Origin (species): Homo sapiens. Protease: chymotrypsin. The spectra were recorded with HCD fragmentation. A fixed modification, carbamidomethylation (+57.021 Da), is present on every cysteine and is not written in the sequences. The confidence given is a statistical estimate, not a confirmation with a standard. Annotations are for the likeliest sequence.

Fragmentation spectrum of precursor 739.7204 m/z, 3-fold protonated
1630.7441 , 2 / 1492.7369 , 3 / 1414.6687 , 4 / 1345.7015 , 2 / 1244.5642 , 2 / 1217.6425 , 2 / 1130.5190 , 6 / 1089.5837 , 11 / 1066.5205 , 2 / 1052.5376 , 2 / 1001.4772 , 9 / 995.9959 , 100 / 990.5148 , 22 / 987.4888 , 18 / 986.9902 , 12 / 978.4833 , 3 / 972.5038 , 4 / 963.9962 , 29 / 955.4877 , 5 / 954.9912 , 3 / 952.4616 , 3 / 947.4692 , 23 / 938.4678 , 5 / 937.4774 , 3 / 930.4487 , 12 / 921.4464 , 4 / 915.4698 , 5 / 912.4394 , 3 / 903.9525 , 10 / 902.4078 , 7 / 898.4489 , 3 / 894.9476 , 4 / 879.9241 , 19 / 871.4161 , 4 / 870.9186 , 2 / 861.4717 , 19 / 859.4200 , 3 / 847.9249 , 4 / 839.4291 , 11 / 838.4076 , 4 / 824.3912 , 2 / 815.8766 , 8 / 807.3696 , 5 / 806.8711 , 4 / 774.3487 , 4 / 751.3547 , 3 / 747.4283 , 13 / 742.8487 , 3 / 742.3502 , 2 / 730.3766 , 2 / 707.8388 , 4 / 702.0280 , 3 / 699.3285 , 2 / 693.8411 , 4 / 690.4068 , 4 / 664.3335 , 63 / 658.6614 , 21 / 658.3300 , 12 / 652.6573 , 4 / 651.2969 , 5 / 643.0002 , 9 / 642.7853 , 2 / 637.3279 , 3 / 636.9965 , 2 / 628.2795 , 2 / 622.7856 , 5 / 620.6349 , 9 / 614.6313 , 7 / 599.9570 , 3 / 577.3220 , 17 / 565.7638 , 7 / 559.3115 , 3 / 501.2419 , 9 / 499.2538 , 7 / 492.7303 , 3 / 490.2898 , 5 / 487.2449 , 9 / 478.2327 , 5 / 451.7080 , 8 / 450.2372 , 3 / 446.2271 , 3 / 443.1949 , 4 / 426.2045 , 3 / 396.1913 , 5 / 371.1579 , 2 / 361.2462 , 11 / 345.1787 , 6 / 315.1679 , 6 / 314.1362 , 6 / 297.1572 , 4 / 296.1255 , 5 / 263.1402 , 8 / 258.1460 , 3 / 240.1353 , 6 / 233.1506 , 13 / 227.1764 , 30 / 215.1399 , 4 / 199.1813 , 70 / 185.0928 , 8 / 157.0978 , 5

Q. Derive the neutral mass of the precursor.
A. Result 2216.139 Da; calc: (m/z − 1.00728) × 3.

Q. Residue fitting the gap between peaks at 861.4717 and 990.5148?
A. Between the peaks lies a gap of 129.0431, matching glutamate (E), for which the residue mass is 129.0426.

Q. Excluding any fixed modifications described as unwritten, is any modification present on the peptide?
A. Yes. Modification(s): oxidation on M8.

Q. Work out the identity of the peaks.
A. 157.0978: int(PS-28) | 185.0928: int(PS) | 199.1813: a2 | 215.1399: y2-18 | 227.1764: b2 | 233.1506: y2 | 240.1353: int(EK-18) | 258.1460: int(EK) | 296.1255: int(PSE-18) | 297.1572: int(EGK-18) | 314.1362: int(PSE) | 315.1679: int(EGK) | 345.1787: int(SEK) | 361.2462: y3 | 371.1579: int(PSEG) | 446.2271: int(SEKT) | 487.2449: y9-17^2+ | 490.2898: y4 | 499.2538: int(PSEGK) | 559.3115: y5-18 | 577.3220: y5 | 664.3335: y18^3+ | 690.4068: y6 | 702.0280: y19^3+ | 747.4283: y7 | 839.4291: y15^2+ | 861.4717: y8 | 894.9476: y16-18^2+ | 903.9525: y16^2+ | 915.4698: y17-64^2+ | 938.4678: y17-18^2+ | 947.4692: y17^2+ | 963.9962: y18-64^2+ | 972.5038: y9-18 | 986.9902: y18-18^2+ | 987.4888: y18-17^2+ | 990.5148: y9 | 995.9959: y18^2+ | 1052.5376: y19^2+ | 1089.5837: y10 | 1217.6425: y11 | 1345.7015: y12 | 1492.7369: y13

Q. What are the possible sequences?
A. ILPSEGKM[Oxidation]QQVENGLSEKTL (secure, 99%)